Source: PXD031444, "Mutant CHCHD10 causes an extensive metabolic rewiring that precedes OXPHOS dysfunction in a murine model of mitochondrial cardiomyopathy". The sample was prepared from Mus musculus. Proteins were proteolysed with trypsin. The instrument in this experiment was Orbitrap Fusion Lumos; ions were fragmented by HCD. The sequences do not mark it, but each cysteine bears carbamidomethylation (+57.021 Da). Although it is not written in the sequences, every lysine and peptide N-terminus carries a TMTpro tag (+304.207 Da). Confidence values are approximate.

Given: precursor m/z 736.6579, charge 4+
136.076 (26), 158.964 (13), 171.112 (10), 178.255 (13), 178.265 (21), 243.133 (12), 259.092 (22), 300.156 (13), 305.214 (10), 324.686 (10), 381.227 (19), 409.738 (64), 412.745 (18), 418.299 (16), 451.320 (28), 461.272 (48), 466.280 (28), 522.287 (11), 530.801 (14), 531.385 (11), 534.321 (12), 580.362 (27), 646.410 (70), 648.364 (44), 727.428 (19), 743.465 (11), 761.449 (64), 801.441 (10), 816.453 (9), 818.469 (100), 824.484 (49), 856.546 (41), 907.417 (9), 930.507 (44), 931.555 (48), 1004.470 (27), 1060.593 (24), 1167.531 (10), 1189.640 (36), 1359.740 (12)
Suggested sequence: IIDPLPPIDHSEIDYPPFEK (near certain)
Modified residues: only the fixed ones; Calculated monoisotopic mass: 2942.5927 Da; Precursor error: +3.3 ppm; Bonds covered: 12 of 19; Source protein: ATP-dependent RNA helicase DDX42 (Ddx42, Q810A7); Position in protein: 196-215; Observed mass: 2942.602 Da; Residues whose order the peaks leave open: P6-E12, I13-D14
Peaks accounted for:
- b3, 646.410
- y4, 824.484
- y5^2+, 461.272
- b14^2+, 930.507
- b5, 856.546
- y1, 451.320
- y2, 580.362
- Imm-Y, 136.076
- y3, 727.428
- y4^2+, 412.745
- b1, 418.299
- b4, 743.465
- b2, 531.385
- intact tag, 305.214
- b12^2+, 816.453